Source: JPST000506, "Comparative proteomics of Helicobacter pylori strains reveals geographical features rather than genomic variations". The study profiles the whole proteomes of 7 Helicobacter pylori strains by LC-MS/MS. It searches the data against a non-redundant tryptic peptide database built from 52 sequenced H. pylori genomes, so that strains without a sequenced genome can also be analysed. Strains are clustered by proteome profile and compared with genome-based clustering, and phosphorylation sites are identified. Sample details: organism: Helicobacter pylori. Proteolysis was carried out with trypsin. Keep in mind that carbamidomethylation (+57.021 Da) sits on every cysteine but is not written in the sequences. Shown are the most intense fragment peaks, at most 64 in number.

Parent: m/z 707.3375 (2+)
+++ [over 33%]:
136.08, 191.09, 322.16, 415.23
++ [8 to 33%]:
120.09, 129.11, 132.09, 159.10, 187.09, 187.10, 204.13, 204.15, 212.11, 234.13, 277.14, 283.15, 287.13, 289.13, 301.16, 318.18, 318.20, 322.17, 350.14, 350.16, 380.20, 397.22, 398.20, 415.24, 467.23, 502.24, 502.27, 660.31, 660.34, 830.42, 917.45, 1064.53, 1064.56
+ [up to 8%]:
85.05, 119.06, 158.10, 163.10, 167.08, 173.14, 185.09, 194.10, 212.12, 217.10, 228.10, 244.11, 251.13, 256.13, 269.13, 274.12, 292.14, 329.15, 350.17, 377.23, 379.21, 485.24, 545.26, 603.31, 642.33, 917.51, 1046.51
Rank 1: YWFSGIGTSPNGK - confident
Modified residues: none
Elemental formula: C66H92N16O19
Calculated monoisotopic mass: 1412.6725 Da
Intensity explained: 30%
Backbone bonds with an ion: 9 of 12
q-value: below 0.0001
Order not fixed by the main ion series: Y1-W2, G5-I6, G12-K13
Peak identities: 322.16 a2 | 415.23 y4 | 398.20 y4-NH3 | 502.27 y5 | 350.14 b2 | 1064.53 y11 | 301.16 y3-NH3 | 318.18 y3 | 660.34 y7 | 204.13 y2 | 917.45 y10 | 397.22 y4-H2O | 830.42 y9 | 603.31 y6 | 642.33 y7-H2O | 1046.51 y11-H2O | 485.24 y5-NH3